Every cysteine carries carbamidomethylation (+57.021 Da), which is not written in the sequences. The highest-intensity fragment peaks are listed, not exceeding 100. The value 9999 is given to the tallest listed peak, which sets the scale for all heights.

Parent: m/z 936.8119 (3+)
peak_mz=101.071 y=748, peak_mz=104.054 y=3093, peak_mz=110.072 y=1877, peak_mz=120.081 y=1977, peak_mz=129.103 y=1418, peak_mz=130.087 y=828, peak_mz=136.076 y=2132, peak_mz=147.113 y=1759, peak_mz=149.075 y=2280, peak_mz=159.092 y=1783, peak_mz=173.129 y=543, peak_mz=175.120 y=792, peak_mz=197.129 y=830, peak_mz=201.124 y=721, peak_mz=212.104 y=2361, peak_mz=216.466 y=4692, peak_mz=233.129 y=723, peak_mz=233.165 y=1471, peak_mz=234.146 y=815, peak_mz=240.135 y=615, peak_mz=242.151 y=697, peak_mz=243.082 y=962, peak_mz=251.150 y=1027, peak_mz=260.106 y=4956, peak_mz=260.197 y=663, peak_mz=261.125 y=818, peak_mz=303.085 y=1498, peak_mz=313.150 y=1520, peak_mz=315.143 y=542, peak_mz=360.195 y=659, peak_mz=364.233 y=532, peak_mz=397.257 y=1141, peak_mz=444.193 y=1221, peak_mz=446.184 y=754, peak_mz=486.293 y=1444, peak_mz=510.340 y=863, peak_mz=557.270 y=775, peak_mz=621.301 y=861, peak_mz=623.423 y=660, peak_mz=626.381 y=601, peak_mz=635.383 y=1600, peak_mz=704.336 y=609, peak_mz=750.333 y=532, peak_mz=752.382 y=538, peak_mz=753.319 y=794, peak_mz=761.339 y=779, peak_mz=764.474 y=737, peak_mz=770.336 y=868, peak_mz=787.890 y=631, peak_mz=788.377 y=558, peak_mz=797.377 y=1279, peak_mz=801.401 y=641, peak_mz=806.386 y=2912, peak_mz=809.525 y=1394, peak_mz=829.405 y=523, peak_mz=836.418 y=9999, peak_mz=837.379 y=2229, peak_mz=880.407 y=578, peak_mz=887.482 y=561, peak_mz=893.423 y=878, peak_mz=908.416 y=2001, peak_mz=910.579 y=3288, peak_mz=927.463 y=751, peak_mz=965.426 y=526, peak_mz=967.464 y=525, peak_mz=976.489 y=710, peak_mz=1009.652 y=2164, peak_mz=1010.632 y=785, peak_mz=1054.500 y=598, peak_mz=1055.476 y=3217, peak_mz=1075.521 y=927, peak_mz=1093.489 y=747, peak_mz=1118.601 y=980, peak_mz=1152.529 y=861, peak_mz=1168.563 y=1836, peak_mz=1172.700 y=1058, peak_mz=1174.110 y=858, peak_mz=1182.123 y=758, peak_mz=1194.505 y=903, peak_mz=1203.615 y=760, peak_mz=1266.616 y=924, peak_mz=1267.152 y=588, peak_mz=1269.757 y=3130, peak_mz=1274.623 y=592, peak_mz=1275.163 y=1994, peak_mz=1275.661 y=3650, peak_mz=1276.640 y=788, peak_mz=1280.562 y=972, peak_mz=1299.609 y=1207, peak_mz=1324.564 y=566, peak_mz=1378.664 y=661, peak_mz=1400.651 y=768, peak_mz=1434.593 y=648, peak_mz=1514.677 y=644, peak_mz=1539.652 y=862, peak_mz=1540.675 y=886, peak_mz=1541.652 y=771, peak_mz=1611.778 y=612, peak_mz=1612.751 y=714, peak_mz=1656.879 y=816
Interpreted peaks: 147.113 y1 | 260.197 y2 | 397.257 y3 | 510.340 y4 | 623.423 y5 | 809.525 y7 | 910.579 y8 | 1009.652 y9 | 1172.700 y10 | 1269.757 y11 | 635.383 y11^2+ | 1656.879 y15 | 1182.123 y21^2+ | 1275.163 y22^2+ | 260.106 b2 | 446.184 b3 | 1152.529 b9 | 1324.564 b11 | 1539.652 b13 | 770.336 b13^2+ | 1093.489 b19^2+ | 129.103 y1-18 | 130.087 y1-17 | 626.381 y11-18^2+ | 243.082 b2-17 | 761.339 b13-18^2+ | 1266.616 b22-17^2+ | 313.150 QSP internal | 360.195 PYV internal | 364.233 ILH internal | 101.071 immonium Q | 104.054 immonium M | 110.072 immonium H | 136.076 immonium Y | 159.092 immonium W | 1275.661 y22^2+ isotope
Sequence: MQWQNVEHVGDQSPYVTSVILHIK
Estimated confidence: almost certain, 99%
Elemental formula: C126H194N34O37S; Calculated monoisotopic mass: 2807.4065 Da; Precursor mass error: +2.6 ppm; Explained intensity: 41%; Bond coverage: 14 of 23; Measured neutral mass: 2807.414 Da

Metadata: Sample species: Homo sapiens. Sample conditions: material: brain tissue; clinical group: idiopathic Parkinson's disease. Enzyme used for proteolysis: trypsin. These are HCD spectra acquired on Q Exactive HF.